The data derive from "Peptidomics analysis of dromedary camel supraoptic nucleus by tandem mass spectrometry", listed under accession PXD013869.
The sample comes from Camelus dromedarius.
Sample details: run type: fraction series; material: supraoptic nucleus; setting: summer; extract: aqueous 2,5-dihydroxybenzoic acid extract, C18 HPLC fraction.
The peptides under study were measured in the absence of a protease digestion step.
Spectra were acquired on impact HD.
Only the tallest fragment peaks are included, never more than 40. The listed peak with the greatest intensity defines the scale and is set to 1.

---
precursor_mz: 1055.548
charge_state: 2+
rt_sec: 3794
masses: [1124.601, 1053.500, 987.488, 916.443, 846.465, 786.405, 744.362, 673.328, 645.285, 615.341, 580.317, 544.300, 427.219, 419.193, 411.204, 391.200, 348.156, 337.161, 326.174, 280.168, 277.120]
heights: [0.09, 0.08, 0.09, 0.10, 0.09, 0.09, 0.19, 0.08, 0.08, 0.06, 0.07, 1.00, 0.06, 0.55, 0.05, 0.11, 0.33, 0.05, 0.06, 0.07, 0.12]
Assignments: 544.30 is y5; 615.34 is y6 +A; 846.47 is y17++; 277.12 is b2 +FE; 348.16 is b3 +A; 419.19 is b4 +A; 645.29 is b6 +PE; 744.36 is b7 +V; 916.44 is b9 +TA; 987.49 is b10 +A; 391.20 is a4; 326.17 is int(PEV); 427.22 is int(PEVT); 580.32 is int(PKPDAA)
ID: FEAAPEVTAAPKPDAAPSIDL, probability 90%
Theoretical neutral mass: 2109.0630 Da; Bond coverage: 9 of 20; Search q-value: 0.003; Source protein: Clathrin coat assembly protein AP180 (Cadr_000009975, A0A5N4DX53); Species: Camelus dromedarius; Residues whose order the peaks leave open: F1-E2, P5-E6, T8-A9, P11-A15, P17-L21